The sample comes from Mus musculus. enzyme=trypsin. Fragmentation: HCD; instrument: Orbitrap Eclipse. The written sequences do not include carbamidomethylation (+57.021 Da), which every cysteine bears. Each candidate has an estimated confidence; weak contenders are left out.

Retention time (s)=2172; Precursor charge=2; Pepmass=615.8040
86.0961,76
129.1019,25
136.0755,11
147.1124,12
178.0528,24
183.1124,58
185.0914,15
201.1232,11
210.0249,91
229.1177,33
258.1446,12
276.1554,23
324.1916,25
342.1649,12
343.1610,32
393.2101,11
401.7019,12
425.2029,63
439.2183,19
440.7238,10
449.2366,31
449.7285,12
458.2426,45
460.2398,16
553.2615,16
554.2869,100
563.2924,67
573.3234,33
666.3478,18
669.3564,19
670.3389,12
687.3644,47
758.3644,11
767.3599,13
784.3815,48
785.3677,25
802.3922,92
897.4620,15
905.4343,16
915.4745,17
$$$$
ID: EPVSLEEWNK
Confidence: 90%
PTMs: none | Molecular formula: C55H83N13O19 | Theoretical neutral mass: 1229.5928 Da | Mass error: +0.5 ppm | Bond coverage: 3 of 9 | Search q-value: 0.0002 | Protein: TBC1 domain family member 15 (Tbc1d15, Q9CXF4) | Location: 298-307 | Measured neutral mass: 1229.593 Da
Assigned peaks:
86.10: L/I immonium
129.10: y1-H2O+
147.11: y1+
784.38: b7+
905.43: y7+